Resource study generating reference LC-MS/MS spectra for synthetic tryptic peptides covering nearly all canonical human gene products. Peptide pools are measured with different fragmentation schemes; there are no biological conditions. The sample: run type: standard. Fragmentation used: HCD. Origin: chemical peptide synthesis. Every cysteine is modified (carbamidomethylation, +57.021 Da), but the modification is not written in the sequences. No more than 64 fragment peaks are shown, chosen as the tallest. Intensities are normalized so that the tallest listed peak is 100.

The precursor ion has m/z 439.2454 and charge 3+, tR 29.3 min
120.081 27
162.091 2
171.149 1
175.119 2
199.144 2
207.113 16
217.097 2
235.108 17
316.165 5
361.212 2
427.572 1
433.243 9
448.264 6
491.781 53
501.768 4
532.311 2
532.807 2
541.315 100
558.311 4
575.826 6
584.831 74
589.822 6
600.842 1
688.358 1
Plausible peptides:
1. FSVSSNLLRHR (prob. 0.99)
Chemical formula: C57H94N20O16
Precursor error: -1.0 ppm
Intensity explained: 93%
Precursor neutral mass: 1314.714 Da
Peak labels: 120.081 is imm. F, 175.119 is y_1, 207.113 is a_2, 217.097 is b_2-H2O, 235.108 is b_2, 316.165 is b_3-H2O, 361.212 is y_9³⁺, 433.243 is p-H2O³⁺, 448.264 is y_7²⁺, 491.781 is y_8²⁺, 532.311 is y_9-H2O²⁺, 532.807 is y_9-NH3²⁺, 541.315 is y_9²⁺, 575.826 is y_10-H2O²⁺, 584.831 is y_10²⁺